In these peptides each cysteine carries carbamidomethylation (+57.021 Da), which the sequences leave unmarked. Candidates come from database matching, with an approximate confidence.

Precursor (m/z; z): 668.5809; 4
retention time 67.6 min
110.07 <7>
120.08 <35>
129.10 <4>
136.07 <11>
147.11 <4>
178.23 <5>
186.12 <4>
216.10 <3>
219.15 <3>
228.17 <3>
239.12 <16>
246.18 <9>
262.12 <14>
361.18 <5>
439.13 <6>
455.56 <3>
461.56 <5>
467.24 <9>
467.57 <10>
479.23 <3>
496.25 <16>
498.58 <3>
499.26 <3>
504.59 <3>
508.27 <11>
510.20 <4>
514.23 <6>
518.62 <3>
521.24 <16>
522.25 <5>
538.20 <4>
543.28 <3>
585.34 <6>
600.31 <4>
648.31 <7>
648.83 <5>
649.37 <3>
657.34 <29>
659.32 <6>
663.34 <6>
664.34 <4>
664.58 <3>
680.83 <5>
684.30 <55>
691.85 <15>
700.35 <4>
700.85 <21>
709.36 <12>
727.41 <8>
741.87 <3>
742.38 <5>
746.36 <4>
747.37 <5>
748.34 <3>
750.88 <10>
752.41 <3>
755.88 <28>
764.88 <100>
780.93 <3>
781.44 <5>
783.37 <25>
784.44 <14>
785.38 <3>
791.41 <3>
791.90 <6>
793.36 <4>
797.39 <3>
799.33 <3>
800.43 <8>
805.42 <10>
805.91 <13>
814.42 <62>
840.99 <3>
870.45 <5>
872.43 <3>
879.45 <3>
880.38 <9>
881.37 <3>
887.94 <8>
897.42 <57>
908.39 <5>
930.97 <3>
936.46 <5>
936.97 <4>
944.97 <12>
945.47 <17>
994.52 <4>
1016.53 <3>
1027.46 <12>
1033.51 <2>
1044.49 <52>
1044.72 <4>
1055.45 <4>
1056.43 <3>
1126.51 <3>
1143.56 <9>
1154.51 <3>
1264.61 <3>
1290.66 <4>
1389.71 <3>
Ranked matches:
* HTSGIYSIRPSNSQVFNVYCDVK	99%
Formula: C117H179N33O37S | Matched intensity: 75% | Cleavages seen: 16 of 22 | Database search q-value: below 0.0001 | Residues whose order the peaks leave open: H1-T2, S3-I5, I8-R9, P10-S11, C20-D21
Matched peaks: y1 +K 147.11, y2 +V 246.18, y4 +CD 521.24, y5 +Y 684.30, y6 +V 783.37, y7 +N 897.42, y8 +F 1044.49, y9 +V 1143.56, b2 +HT 239.12, b5 +SGI 496.25, b6 +Y 659.32, b7 +S 746.36, b9^2+ +IR 508.27, b11^2+ +PS 600.31, b12^2+ +N 657.34, b13^2+ +S 700.85, b13^3+ 467.57, b14^2+ +Q 764.88, b15^2+ +V 814.42, b15^3+ 543.28, b16^2+ +F 887.94, b17^2+ +N 944.97, b18^2+ +V 994.52, b18^3+ 663.34, y1-H2O 129.10, y2-H2O 228.17, y7-NH3 880.38, y8-NH3 1027.46, y8-NH3^2+ 514.23, b9-H2O^2+ 499.26, b12-NH3^2+ 648.83, b13-H2O^2+ 691.85, b14-H2O^2+ 755.88, b15-H2O^2+ 805.42, b15-NH3^2+ 805.91, b16-NH3^2+ 879.45, b17-NH3^2+ 936.46, p-NH3^4+ 664.34, int FN 262.12, int VYCD 538.20, immonium H 110.07, immonium F 120.08, immonium Y 136.07, p-NH3^4+ isotope 664.58, b17^2+ isotope 945.47

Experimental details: The proteins were cleaved with trypsin. The peptide ions were fragmented by HCD; the mass spectrometer was Orbitrap Fusion Lumos.